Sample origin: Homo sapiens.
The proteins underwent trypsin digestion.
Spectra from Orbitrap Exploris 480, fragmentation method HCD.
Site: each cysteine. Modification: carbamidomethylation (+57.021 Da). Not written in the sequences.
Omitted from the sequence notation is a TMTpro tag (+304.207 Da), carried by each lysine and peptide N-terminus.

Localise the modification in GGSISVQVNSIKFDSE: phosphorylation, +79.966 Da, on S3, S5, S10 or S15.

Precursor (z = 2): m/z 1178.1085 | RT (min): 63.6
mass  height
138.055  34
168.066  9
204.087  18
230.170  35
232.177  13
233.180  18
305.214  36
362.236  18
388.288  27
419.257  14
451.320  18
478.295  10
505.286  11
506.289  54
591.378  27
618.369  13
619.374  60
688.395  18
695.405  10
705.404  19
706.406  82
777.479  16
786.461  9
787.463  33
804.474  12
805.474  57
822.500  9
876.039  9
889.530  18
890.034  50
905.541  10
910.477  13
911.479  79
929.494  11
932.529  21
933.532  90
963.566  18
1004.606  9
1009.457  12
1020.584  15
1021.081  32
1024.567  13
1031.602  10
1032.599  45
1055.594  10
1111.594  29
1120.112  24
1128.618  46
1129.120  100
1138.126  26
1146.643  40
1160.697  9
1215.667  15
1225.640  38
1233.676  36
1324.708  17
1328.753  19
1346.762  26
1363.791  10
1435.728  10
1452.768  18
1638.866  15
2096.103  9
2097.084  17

Localization to S15 is in line with b12++ at 890.034, b14++ at 1021.081 and b10+ at 1233.676; localization to S10 is not. Checked against b5+ at 706.406, b6+ at 805.474 and b7+ at 933.532: S15 fits, no fit for S5. It is S15, and not S3, that fits b4+ at 619.374, b5+ at 706.406 and b7+ at 933.532. GGSISVQVNSIKFDS[+79.9663]E, modified at S15.

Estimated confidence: 99%
Peak assignments: 1129.120 [precursor-H3PO4++], 933.532 [b7+], 706.406 [b5+], 911.479 [y5-H3PO4+], 619.374 [b4+], 805.474 [b6+], 506.289 [b3+], 890.034 [b12++], 1032.599 [b8+], 1146.643 [b9+], 1225.640 [y8-H3PO4+], 1233.676 [b10+], 305.214 [cleaved tag], 787.463 [b6-H2O+], 1021.081 [b14++], 1111.594 [y7-H3PO4+], 591.378 [a4+], 1346.762 [b11+], 1328.753 [b11-H2O+], 1452.768 [y10-H3PO4+], 688.395 [b5-H2O+], 362.236 [b1+], 963.566 [b13++], 1324.708 [y9-H3PO4+], 777.479 [a6+], 1215.667 [b10-H2O+], 1638.866 [y12-H3PO4+], 419.257 [b2+], 1024.567 [y6-H3PO4+], 1009.457 [y5+], 905.541 [a7+], 1055.594 [b15-H3PO4++], 695.405 [int(KFD)], 478.295 [a3+], 1004.606 [a8+]